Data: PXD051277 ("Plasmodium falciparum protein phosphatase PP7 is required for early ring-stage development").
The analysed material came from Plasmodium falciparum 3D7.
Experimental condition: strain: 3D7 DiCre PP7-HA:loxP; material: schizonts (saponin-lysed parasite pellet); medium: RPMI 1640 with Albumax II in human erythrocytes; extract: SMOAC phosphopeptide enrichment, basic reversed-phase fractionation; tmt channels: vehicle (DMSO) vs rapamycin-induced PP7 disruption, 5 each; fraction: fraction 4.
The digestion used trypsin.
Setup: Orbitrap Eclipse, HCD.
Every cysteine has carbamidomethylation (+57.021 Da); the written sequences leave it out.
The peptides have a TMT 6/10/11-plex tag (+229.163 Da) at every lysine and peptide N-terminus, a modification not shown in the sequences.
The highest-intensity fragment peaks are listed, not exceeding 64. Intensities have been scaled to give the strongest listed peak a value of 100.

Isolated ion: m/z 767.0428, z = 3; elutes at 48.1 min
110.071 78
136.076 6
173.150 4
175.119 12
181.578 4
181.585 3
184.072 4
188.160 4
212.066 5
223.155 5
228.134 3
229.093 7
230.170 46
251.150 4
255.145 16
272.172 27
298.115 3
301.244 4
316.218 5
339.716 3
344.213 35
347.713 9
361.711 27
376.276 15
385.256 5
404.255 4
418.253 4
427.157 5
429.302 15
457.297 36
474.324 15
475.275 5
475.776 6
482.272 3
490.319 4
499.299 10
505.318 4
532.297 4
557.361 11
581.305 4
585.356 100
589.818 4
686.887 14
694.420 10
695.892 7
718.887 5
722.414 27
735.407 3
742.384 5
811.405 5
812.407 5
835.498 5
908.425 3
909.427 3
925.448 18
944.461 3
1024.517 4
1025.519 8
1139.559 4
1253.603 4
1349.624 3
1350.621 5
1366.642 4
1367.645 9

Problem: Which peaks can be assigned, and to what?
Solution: 175.119 = y1 +R, 272.172 = y2 +P, 385.256 = y3 +I, 499.299 = y4 +N, 742.384 = y6 +NE, 344.213 = b1 +N, 457.297 = b2 +I, 585.356 = b3 +Q, 722.414 = b4 +H, 361.711 = b4++, 835.498 = b5 +I, 418.253 = b5++, 475.275 = b6++ +N, 532.297 = b7++ +N, 255.145 = y2-NH3, 482.272 = y4-NH3, 811.405 = y7-H3PO4, 925.448 = y8-H3PO4, 1024.517 = y9-H3PO4, 1366.642 = y12-H3PO4, 316.218 = a1, 429.302 = a2, 557.361 = a3, 694.420 = a4, 223.155 = int HI-CO, 228.134 = int IN, 229.093 = int NN, 251.150 = int HI, 110.071 = H immonium, 230.170 = cleaved tag, 812.407 = y7-H3PO4 isotope

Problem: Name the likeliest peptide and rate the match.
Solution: NIQHINNNVNS[Phospho]NENIPR (secure, 99%)

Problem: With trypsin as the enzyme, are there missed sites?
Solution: None were missed.

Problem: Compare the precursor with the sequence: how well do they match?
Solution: Compared with the calculated m/z (767.0429), the error amounts to -0.1 ppm.

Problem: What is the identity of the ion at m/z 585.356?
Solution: For m/z 585.356, the assignment is b3: the first 3 residues (NIQ), charge 1+.